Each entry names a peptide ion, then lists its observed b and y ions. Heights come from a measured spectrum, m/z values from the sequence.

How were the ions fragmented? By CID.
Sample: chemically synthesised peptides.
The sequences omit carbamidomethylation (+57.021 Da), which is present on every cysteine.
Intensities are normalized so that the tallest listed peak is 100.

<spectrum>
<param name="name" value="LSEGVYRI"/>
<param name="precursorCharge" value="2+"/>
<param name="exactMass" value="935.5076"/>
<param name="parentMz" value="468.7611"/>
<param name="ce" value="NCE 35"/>
<m_z>201.123 288.203 330.166 368.703 387.187 403.214 412.219 451.266 486.256 550.335 607.356 649.319 736.399 805.420 823.431</m_z>
<intensity>31.0 20.0 8.0 19.0 7.0 48.0 11.0 100.0 18.0 13.0 64.0 3.0 75.0 16.0 19.0</intensity>
<assignment>"b2" "y2" "b3" "y6++" "b4" "b7++" "y7++" "y3" "b5" "y4" "y5" "b6" "y6" "b7" "y7"</assignment>
</spectrum>

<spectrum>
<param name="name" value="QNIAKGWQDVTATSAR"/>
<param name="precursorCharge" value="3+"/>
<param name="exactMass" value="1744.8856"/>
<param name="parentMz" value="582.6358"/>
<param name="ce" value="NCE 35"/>
<m_z>333.188 356.193 410.712 434.236 505.273 521.259 555.325 570.793 606.321 612.346 621.317 660.339 695.857 705.389 752.399 809.421 820.416</m_z>
<intensity>9.1 4.5 9.1 36.4 45.5 13.6 9.1 68.2 100.0 22.7 9.1 9.1 36.4 13.6 36.4 4.5 18.2</intensity>
<assignment>"y3" "b3" "y8++" "y4" "y5" "b9++" "b5" "b10++" "y6" "b6" "b11++" "y12++" "y13++" "y7" "y14++" "y15++" "y8"</assignment>
</spectrum>

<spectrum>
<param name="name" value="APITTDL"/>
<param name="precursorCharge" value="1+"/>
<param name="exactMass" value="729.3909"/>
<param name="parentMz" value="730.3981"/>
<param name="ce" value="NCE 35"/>
<m_z>247.129 282.181 348.177 383.229 449.224 484.277 562.308 599.304 659.361</m_z>
<intensity>7.0 15.0 2.0 20.0 26.0 18.0 3.0 100.0 11.0</intensity>
<assignment>"y2" "b3" "y3" "b4" "y4" "b5" "y5" "b6" "y6"</assignment>
</spectrum>

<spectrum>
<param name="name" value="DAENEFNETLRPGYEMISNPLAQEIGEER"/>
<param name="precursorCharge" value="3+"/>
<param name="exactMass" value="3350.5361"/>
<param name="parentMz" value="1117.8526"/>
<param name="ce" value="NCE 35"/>
<m_z>490.226 559.199 571.296 603.310 706.268 728.376 732.352 818.866 858.417 860.411 883.387 931.448 939.949 949.353 1005.449 1016.986 1044.532 1048.965 1050.401 1095.036 1105.987 1141.585 1151.578 1154.513 1163.485 1202.102 1211.055 1246.574 1255.628 1266.624 1310.603 1319.586 1323.645 1342.660 1375.124 1397.179 1431.666 1455.744 1460.177 1461.701 1473.661 1518.722 1524.698 1586.784 1636.724 1765.766 1896.807</m_z>
<intensity>11.0 2.0 9.0 8.0 1.0 2.0 9.0 1.0 1.0 17.0 3.0 19.0 2.0 12.0 25.0 100.0 5.0 6.0 4.0 25.0 7.0 42.0 5.0 2.0 5.0 15.0 10.0 12.0 13.0 4.0 10.0 62.0 10.0 21.0 8.0 10.0 17.0 4.0 1.0 3.0 1.0 3.0 4.0 2.0 2.0 2.0 1.0</intensity>
<assignment>"y4" "b5" "y10++" "y5" "b6" "y13++" "y6" "b14++" "y15++" "y7" "b15++" "y8" "y16++" "b8" "b17++" "y18++" "y9" "b18++" "b9" "y19++" "b19++" "y10" "y20++" "b20++" "b10" "y21++" "b21++" "b22++" "y11" "y22++" "b23++" "b11" "y23++" "y12" "b24++" "y24++" "b25++" "y13" "b26++" "y25++" "b13" "y26++" "b27++" "y14" "b14" "b15" "b16"</assignment>
</spectrum>